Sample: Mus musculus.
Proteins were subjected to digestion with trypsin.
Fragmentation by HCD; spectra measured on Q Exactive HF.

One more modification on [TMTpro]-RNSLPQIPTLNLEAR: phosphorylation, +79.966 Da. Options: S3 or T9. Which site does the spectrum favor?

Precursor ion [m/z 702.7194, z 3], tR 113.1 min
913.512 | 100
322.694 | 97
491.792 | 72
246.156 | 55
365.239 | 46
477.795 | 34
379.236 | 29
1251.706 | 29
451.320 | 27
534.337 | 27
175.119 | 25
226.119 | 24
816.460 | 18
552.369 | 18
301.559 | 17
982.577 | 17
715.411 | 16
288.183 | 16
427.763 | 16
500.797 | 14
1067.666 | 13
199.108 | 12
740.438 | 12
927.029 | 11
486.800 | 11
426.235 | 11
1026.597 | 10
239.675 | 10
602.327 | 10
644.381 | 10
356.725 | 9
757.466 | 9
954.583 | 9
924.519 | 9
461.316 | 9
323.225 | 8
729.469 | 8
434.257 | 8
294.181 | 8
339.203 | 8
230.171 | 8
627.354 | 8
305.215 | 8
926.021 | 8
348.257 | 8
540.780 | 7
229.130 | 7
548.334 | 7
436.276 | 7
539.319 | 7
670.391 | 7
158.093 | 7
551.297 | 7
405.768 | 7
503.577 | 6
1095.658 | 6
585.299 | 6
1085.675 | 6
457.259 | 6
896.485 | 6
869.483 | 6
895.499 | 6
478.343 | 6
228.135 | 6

Modified at S3: [TMTpro]-RNS[Phospho]LPQIPTLNLEAR. S3 fits y7 at 816.460, y8 at 913.512 and y11 at 1251.706; the alternative, T9, fails to.

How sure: 99%
Annotation: y1-NH3 158.093, y1 175.119, int PT 199.108, int PQ 226.119, int LN 228.135, y2-NH3 229.130, y2 246.156, b2^2 288.183, intact tag 305.215, b3-H3PO4^2 322.694, int LPQ 339.203, b4-H3PO4^2 379.236, int PTLN 426.235, b5-H3PO4^2 427.763, y8^2 457.259, b1 461.316, b6-H3PO4^2 491.792, int PTLNL 539.319, b6^2 540.780, b7-H3PO4^2 548.334, y5-NH3 585.299, y5 602.327, b3-H3PO4 644.381, y6 715.411, b4-H3PO4 757.466, y7 816.460, y8-H2O 895.499, y8-NH3 896.485, y8 913.512, b6-H3PO4 982.577, y9 1026.597, b7-H3PO4 1095.658, y11 1251.706